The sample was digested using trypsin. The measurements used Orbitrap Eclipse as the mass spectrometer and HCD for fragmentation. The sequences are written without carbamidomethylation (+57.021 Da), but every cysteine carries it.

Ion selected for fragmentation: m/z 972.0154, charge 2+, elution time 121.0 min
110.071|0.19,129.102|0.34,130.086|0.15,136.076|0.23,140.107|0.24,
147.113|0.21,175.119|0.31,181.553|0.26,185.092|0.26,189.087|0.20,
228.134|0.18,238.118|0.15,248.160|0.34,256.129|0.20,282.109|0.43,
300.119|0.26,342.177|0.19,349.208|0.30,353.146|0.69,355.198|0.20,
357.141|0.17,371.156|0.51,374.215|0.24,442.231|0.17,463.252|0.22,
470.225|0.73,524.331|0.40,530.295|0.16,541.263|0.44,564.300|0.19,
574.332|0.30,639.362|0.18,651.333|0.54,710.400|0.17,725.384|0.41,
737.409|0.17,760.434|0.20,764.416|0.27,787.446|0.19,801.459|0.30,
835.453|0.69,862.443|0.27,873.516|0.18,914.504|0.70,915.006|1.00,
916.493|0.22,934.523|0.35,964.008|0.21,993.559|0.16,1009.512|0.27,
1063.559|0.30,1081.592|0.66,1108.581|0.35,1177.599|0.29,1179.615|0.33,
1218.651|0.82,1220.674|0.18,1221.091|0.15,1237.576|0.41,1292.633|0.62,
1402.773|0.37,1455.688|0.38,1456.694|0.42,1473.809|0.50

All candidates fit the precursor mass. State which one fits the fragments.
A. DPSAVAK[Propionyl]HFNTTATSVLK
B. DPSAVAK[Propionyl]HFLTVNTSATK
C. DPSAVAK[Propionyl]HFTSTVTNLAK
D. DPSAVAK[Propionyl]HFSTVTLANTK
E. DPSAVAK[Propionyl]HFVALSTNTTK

Best fit: E
b and y ions matched in the spectrum: 15 for A, 16 for B, 15 for C, 16 for D and 24 for E.

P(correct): 90%
Identified fragments:
m/z 147.113: y1
m/z 248.160: y2
m/z 349.208: y3
m/z 463.252: y4
m/z 564.300: y5
m/z 651.333: y6
m/z 764.416: y7
m/z 835.453: y8
m/z 934.523: y9
m/z 1081.592: y10
m/z 1218.651: y11
m/z 1402.773: y12
m/z 1473.809: y13
m/z 737.409: y13^2
m/z 914.504: y17^2
m/z 300.119: b3
m/z 371.156: b4
m/z 470.225: b5
m/z 541.263: b6
m/z 725.384: b7
m/z 862.443: b8
m/z 1009.512: b9
m/z 1108.581: b10
m/z 1179.615: b11
m/z 129.102: y1-H2O
m/z 130.086: y1-NH3
m/z 282.109: b3-H2O
m/z 353.146: b4-H2O
m/z 185.092: a2
m/z 442.231: a5
m/z 189.087: internal ST
m/z 238.118: internal PSA-H2O
m/z 256.129: internal PSA
m/z 355.198: internal PSAV
m/z 110.071: imm. H
m/z 915.006: y17^2 iso1